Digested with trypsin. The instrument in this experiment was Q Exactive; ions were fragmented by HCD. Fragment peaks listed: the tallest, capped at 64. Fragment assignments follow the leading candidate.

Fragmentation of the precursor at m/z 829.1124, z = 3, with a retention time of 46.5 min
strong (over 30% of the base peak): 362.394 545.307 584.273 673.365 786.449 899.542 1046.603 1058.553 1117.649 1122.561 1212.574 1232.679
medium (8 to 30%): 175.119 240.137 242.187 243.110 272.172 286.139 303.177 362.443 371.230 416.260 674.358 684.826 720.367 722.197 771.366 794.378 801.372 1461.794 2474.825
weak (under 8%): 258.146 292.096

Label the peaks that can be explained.
175.12 -> y1 +R, 303.18 -> y2 +Q, 416.26 -> y3 +I, 545.31 -> y4 +E, 673.37 -> y5 +Q, 786.45 -> y6 +L, 899.54 -> y7 +L, 1046.60 -> y8 +F, 1117.65 -> y9 +A, 1232.68 -> y10 +N[Deamidated], 1461.79 -> y12 +TQ, 1122.56 -> y19++, 242.19 -> b2 +IK, 371.23 -> b3 +E, 684.83 -> b12++, 240.14 -> KE-H2O internal, 258.15 -> KE internal

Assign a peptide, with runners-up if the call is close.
{"IKESMVAHQTQN[Deamidated]AFLLQEIQR": "95%"}

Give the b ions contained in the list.
b2, b3 and b12.

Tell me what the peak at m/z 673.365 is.
For m/z 673.365, the assignment is y5: the last 5 residues (QEIQR), charge 1+.

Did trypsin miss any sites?
Yes, 1: after K2.

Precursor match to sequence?
Taking 829.1004 as the calculated m/z, the error equals +14.4 ppm.